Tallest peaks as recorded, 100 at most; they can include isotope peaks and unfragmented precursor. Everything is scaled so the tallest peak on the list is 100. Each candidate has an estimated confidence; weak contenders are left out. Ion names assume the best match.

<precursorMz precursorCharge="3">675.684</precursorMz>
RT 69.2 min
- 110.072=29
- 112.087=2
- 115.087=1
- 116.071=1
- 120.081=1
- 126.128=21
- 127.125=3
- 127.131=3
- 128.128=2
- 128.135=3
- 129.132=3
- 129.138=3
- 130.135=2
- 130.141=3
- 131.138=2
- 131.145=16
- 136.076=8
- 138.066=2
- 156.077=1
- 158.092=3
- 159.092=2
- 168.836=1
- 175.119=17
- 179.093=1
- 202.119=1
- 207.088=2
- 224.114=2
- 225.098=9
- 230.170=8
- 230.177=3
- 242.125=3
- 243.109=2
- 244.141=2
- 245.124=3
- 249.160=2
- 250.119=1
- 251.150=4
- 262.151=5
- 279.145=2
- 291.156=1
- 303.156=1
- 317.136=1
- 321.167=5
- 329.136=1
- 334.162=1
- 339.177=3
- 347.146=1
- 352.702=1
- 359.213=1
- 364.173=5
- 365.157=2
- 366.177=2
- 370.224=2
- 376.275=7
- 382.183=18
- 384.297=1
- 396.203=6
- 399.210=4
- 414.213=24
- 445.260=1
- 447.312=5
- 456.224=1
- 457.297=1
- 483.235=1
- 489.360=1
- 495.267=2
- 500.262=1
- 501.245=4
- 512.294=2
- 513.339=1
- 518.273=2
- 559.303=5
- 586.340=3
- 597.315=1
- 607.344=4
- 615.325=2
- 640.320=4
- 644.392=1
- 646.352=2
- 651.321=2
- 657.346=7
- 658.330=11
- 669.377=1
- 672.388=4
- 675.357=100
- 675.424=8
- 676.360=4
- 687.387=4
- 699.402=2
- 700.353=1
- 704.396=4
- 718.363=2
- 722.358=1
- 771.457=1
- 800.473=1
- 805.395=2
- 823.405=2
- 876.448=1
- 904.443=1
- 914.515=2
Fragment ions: 126.128 reporter ion | 127.125 reporter ion | 127.131 reporter ion | 128.128 reporter ion | 128.135 reporter ion | 129.132 reporter ion | 129.138 reporter ion | 130.135 reporter ion | 130.141 reporter ion | 131.138 reporter ion | 131.145 reporter ion | 136.076 imm. Y | 230.170 tag ion | 352.702 y4²⁺ | 376.275 y1 | 447.312 y2 | 457.297 b2 | 586.340 b3 | 607.344 y3 | 669.377 b4-H2O | 687.387 b4 | 704.396 y4 | 800.473 b5 | 914.515 b6
Shortlist:
1. [TMT6plex]-INETINYEDPC[Carbamidomethyl]AK[TMT6plex] - good, 90%
Source protein: Ran-binding protein 6 (RANBP6, O60518); Precursor neutral mass: 2024.030 Da

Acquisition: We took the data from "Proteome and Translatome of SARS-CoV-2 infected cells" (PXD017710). Species: Homo sapiens. Sample details: run type: fraction series; material: cells; fraction: 3. Proteins were subjected to digestion with trypsin. Data were collected with HCD fragmentation on Q Exactive HF.